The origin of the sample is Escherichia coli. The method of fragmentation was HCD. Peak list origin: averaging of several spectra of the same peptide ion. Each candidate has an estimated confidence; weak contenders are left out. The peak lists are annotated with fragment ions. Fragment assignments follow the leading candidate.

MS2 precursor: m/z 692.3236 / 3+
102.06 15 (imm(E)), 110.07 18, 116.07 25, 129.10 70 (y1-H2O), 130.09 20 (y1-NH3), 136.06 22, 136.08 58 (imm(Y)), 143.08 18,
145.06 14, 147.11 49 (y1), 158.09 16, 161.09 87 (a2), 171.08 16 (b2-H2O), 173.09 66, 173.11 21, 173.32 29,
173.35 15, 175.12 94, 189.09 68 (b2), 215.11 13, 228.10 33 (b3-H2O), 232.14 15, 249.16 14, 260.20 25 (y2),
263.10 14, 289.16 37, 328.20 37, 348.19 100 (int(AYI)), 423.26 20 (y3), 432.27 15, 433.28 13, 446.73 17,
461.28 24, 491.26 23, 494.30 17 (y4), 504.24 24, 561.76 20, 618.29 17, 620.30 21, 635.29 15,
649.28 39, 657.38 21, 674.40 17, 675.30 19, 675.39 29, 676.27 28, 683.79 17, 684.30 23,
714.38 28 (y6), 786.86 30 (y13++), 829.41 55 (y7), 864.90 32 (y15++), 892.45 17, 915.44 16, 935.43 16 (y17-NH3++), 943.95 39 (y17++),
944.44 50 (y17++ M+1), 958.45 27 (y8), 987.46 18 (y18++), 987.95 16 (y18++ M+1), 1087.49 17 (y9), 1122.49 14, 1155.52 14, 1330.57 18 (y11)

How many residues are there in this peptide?
19 residues in total.

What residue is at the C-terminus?
Lysine (K)

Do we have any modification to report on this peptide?
Yep: deamidation on N13.

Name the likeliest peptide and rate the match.
TSGTGVNKDQEEN(+0.98)GYAYIK
Reliability: 99%

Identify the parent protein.
Hydrogenase-2 operon protein HybA (hybA, P0AAJ8), residues 91 to 109.